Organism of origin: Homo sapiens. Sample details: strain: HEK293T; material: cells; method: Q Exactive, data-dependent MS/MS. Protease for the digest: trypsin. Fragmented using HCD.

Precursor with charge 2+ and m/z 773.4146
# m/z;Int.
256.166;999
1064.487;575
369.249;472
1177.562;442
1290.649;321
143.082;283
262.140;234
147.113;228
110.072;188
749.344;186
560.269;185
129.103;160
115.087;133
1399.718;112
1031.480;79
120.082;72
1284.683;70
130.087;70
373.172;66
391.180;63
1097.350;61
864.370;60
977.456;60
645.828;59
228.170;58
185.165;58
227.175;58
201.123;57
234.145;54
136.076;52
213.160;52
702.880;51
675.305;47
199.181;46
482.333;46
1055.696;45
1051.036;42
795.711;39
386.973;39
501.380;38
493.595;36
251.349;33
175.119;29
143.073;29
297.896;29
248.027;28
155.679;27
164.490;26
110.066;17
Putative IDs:
#1 [+43.0058]-VIILSLDRSDEDK [0.90]
Modifications: carbamylation on the N-terminus | Chemical formula: C65H112N18O25 | Calculated mass: 1544.8046 Da | Mass error: +6.5 ppm | Bond coverage: 10 of 12 | Protein match: Eukaryotic translation initiation factor 4 gamma 2 (EIF4G2, P78344) | Location: 585-597 | Protein's organism: Homo sapiens | Precursor neutral mass: 1544.815 Da
Annotation: 115.087 is a1, 129.103 is y1-H2O, 130.087 is y1-NH3, 143.082 is b1, 147.113 is y1, 199.181 is internal-II-CO, 201.123 is internal-LS, 227.175 is internal-II, 228.170 is a2, 256.166 is b2, 262.140 is y2, 369.249 is b3, 373.172 is y3-H2O, 391.180 is y3, 482.333 is b4, 645.828 is y11(2+), 749.344 is y6, 864.370 is y7, 977.456 is y8, 1064.487 is y9, 1177.562 is y10, 1284.683 is b11, 1290.649 is y11, 1399.718 is b12